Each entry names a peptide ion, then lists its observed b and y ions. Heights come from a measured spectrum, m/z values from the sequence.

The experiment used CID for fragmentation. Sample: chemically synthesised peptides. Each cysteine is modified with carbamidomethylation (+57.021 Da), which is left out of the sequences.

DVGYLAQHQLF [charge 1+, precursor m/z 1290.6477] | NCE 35
544.2878 ... 14 = y4,
548.2715 ... 1 = b5,
619.3086 ... 2 = b6,
672.3464 ... 3 = y5,
743.3835 ... 7 = y6,
747.3672 ... 4 = b7,
856.4676 ... 14 = y7,
884.4261 ... 30 = b8,
1012.4847 ... 72 = b9,
1019.5309 ... 3 = y8,
1076.5524 ... 15 = y9,
1125.5687 ... 100 = b10,
1175.6207 ... 20 = y10

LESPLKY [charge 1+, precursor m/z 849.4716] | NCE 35
310.1761 ... 19 = y2,
330.1660 ... 3 = b3,
423.2602 ... 4 = y3,
427.2187 ... 8 = b4,
520.3130 ... 57 = y4,
540.3028 ... 32 = b5,
607.3450 ... 100 = y5,
668.3978 ... 41 = b6,
736.3876 ... 2 = y6

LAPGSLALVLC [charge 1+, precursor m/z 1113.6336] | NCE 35
426.2347 ... 7 = b5,
504.2850 ... 3 = y4,
539.3188 ... 12 = b6,
575.3221 ... 5 = y5,
610.3559 ... 11 = b7,
723.4399 ... 27 = b8,
822.5084 ... 100 = b9,
929.5125 ... 77 = y9,
935.5924 ... 52 = b10

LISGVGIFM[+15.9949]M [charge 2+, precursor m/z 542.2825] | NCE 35
227.1754 ... 6 = b2,
297.0937 ... 17 = y2,
314.2074 ... 12 = b3,
444.1621 ... 100 = y3,
470.2973 ... 51 = b5,
527.3188 ... 13 = b6,
557.2462 ... 4 = y4,
614.2676 ... 68 = y5,
640.4028 ... 79 = b7,
713.3361 ... 5 = y6,
770.3575 ... 13 = y7,
787.4713 ... 17 = b8,
857.3896 ... 7 = y8,
934.5067 ... 20 = b9

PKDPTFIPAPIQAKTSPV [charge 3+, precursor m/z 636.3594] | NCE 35
215.1390 ... 7 = y2,
341.1819 ... 2 = b3,
365.7083 ... 1 = y7++,
400.2211 ... 7 = b7++,
448.7475 ... 2 = b8++,
470.7767 ... 43 = y9++,
484.2660 ... 9 = b9++,
506.2953 ... 2 = y10++,
531.3137 ... 5 = y5,
532.7924 ... 6 = b10++,
539.2824 ... 2 = b5,
554.8217 ... 100 = y11++,
589.3344 ... 11 = b11++,
602.3508 ... 12 = y6,
611.3637 ... 12 = y12++,
653.3637 ... 4 = b12++,
686.3508 ... 9 = b6,
688.8823 ... 5 = b13++,
730.4094 ... 17 = y7,
752.9297 ... 4 = b14++,
783.9481 ... 4 = y15++,
799.4349 ... 46 = b7,
803.4536 ... 3 = b15++,
843.4935 ... 5 = y8,
846.9696 ... 48 = b16++,
895.4960 ... 4 = b17++,
896.4876 ... 2 = b8,
940.5462 ... 26 = y9,
967.5247 ... 23 = b9,
1011.5833 ... 3 = y10,
1108.6361 ... 11 = y11,
1177.6616 ... 1 = b11